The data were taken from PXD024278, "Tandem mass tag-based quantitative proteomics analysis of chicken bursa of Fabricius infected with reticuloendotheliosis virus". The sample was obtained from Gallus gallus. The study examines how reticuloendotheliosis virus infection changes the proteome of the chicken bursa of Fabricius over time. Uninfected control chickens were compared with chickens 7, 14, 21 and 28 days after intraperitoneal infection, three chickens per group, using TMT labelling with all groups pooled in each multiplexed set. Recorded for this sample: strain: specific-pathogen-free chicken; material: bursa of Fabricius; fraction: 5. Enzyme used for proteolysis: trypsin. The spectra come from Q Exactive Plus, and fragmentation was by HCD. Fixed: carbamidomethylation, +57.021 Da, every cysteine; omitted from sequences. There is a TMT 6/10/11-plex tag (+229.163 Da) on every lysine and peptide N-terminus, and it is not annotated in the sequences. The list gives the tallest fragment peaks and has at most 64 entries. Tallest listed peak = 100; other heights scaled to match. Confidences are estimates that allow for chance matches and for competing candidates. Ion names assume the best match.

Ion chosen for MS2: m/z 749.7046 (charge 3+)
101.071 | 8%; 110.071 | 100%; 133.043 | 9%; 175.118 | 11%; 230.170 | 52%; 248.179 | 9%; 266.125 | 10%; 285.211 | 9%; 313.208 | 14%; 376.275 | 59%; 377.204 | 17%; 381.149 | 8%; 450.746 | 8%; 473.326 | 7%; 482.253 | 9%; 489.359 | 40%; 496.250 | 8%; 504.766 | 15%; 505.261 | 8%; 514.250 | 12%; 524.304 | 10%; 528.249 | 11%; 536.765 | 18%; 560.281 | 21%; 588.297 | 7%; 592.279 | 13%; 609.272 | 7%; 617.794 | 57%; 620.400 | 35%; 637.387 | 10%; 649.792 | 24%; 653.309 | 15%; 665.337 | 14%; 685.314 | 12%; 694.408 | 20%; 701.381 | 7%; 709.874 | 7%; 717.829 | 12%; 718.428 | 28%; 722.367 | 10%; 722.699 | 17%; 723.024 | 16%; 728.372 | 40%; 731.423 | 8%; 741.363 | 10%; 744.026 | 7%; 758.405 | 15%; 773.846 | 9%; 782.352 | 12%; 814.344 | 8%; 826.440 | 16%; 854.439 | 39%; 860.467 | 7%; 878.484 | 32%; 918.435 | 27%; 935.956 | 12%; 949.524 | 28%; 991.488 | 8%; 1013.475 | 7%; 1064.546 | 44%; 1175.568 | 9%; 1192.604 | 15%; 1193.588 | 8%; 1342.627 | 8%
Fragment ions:
376.28 y(1)
489.36 y(2)
620.40 y(3)
878.48 y(5)
949.52 y(6)
1064.55 y(7)
1192.60 y(8)
665.34 y(9)²⁺
935.96 y(14)²⁺
377.20 b(1)
588.30 b(3)
701.38 b(4)
758.41 b(5)
918.44 b(6)
528.25 b(7)²⁺
592.28 b(8)²⁺
649.79 b(9)²⁺
685.31 b(10)²⁺
731.42 y(4)-H2O
860.47 y(5)-H2O
1175.57 y(8)-NH3
524.30 b(3)-CH4SO
637.39 b(4)-CH4SO
694.41 b(5)-CH4SO
854.44 b(6)-CH4SO
728.37 prec-CH4SO³⁺
744.03 prec-NH3³⁺
266.13 internal-HQ
381.15 internal-HQD
101.07 imm(Q)
110.07 imm(H)
133.04 imm(C(cam))
230.17 intact tag
Peptide: M(ox)PNIGCHQDAEEMLK, 99%
Elemental formula: C88[13C]8H157N23[15N]2O30S3
Monoisotopic mass: 2246.0899 Da
Precursor mass error: +0.9 ppm
Explained intensity: 65%
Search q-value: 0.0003